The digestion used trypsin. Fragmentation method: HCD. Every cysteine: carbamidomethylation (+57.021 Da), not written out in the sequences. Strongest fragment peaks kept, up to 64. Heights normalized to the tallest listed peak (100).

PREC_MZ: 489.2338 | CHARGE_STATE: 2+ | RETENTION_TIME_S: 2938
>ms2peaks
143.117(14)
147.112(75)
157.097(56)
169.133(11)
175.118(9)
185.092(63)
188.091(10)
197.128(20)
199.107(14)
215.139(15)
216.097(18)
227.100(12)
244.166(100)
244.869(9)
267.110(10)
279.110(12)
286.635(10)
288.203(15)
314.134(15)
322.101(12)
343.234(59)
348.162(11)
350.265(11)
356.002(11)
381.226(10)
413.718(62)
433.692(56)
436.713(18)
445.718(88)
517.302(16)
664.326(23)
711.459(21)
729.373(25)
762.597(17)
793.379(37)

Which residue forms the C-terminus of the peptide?
Lysine, K.

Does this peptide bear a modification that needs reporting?
Yes. Mods: oxidation on M4.

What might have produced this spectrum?
SPEM(ox)SSPVK
P(correct): 0.99

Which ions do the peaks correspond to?
y1 147.112, a2 157.097, int PV-CO 169.133, b2 185.092, int PV 197.128, int PE-CO 199.107, int PE 227.100, b3 314.134, y3 343.234, y8-CH4SO^2+ 413.718, y8-H2O^2+ 436.713, y8^2+ 445.718, y5 517.302, y6 664.326, y7-CH4SO 729.373, y7 793.379

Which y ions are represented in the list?
y1, y3, y5, y6, y7 and y8.

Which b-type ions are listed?
b2 and b3.

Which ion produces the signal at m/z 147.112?
m/z 147.112 is assigned as y1, that is, the last residue (K), charge 1+.